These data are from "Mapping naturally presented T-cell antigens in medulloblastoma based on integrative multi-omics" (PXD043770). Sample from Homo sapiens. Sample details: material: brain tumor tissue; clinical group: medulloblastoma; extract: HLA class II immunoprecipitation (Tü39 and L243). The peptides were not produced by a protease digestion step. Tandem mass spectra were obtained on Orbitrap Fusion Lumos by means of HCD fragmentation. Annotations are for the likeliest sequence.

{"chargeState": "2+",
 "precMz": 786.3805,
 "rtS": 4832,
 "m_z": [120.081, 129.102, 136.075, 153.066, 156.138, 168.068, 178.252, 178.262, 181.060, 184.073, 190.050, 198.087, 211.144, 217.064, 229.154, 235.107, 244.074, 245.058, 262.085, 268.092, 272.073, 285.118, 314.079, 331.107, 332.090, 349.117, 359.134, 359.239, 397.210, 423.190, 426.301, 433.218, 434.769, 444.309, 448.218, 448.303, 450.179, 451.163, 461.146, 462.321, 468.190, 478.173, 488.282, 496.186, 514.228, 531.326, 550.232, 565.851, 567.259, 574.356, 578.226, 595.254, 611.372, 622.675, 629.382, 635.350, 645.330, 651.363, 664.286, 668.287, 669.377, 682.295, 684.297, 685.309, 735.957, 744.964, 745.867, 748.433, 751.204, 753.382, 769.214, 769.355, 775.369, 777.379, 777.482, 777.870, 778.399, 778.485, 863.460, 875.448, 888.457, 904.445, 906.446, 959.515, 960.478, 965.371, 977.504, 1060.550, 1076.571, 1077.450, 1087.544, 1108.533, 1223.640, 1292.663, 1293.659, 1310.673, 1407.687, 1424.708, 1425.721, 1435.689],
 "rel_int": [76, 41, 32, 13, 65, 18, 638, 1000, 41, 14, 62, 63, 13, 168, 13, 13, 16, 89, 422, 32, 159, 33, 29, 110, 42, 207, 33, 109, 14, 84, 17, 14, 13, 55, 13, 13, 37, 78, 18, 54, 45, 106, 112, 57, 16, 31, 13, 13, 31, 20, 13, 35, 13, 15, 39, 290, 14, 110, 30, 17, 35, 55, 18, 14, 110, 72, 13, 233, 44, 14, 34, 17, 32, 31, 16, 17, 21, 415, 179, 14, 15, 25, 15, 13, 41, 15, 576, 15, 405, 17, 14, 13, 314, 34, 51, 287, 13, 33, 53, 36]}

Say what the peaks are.
359.239	y3
488.282	y4
635.350	y5
748.433	y6
863.460	y7
977.504	y8
1076.571	y9
1223.640	y10
1310.673	y11
1424.708	y12
262.085	b2
349.117	b3
496.186	b4
595.254	b5
685.309	b11++
960.478	y8-NH3
1292.663	y11-H2O
1407.687	y12-NH3
198.087	b2-CH4SO
244.074	b2-H2O
245.058	b2-NH3
285.118	b3-CH4SO
331.107	b3-H2O
332.090	b3-NH3
478.173	b4-H2O
578.226	b5-NH3
468.190	a4
567.259	a5
777.379	precursor-H2O++
777.870	precursor-NH3++
235.107	int(SF)
433.218	int(FER)
448.218	int(NSFV)
120.081	imm(F)
1293.659	y11-H2O M+1
1425.721	y12 M+1

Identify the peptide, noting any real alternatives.
M[Oxidation]NSFVNDIFERIA
Match probability: 0.99

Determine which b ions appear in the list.
b2, b3, b4, b5 and b11.

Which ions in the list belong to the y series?
y3, y4, y5, y6, y7, y8, y9, y10, y11 and y12.

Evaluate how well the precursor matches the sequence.
The mass error is +0.9 ppm, as the calculated m/z is 786.3798.